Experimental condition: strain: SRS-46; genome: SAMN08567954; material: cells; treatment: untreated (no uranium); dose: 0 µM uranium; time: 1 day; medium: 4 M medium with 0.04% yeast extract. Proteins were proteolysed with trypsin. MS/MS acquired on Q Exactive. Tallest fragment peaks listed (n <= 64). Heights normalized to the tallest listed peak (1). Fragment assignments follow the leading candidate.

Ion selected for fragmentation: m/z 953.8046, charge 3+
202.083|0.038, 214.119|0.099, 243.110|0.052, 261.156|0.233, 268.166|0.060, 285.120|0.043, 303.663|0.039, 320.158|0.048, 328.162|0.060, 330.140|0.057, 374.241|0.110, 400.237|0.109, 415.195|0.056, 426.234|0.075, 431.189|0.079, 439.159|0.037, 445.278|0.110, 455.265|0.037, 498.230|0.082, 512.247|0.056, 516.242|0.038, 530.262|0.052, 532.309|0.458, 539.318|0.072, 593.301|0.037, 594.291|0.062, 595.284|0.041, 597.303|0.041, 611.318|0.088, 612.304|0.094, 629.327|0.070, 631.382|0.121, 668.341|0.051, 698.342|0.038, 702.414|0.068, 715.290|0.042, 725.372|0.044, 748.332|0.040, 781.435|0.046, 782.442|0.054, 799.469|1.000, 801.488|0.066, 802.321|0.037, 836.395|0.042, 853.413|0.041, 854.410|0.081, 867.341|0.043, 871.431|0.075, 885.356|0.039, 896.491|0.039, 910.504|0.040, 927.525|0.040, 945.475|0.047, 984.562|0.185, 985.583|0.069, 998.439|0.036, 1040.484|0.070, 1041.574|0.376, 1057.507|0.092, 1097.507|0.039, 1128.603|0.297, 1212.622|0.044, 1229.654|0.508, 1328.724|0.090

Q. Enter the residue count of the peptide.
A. It has 30 residues.

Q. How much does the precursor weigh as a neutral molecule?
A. With 1.00728 as the proton mass, (m/z − 1.00728) × 3 = 2858.392 Da.

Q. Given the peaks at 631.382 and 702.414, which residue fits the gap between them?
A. The spacing of 71.032 matches alanine (A), whose residue mass is 71.037.

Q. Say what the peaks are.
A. 261.156 = y2 | 374.241 = y3 | 445.278 = y4 | 532.309 = y5 | 631.382 = y6 | 702.414 = y7 | 799.469 = y8 | 400.237 = y8^2 | 927.525 = y9 | 1041.574 = y11 | 1128.603 = y12 | 1229.654 = y13 | 1328.724 = y14 | 214.119 = b2 | 328.162 = b3 | 415.195 = b4 | 516.242 = b5 | 629.327 = b6 | 871.431 = b10 | 1057.507 = b11 | 782.442 = y8-17 | 910.504 = y9-17 | 455.265 = y9-18^2 | 1212.622 = y13-17 | 498.230 = b5-18 | 611.318 = b6-18 | 612.304 = b6-17 | 668.341 = b7-18 | 853.413 = b10-18 | 854.410 = b10-17 | 1040.484 = b11-17 | 1097.507 = b12-17 | 202.083 = int NS | 243.110 = int GGQ | 268.166 = int PAV | 330.140 = int SGGQ | 426.234 = int PAVSA | 539.318 = int PAVSAI

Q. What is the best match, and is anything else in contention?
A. {"VNNSTLGGGAWGDNSTVTSGGQPAVSAINK": "99%"}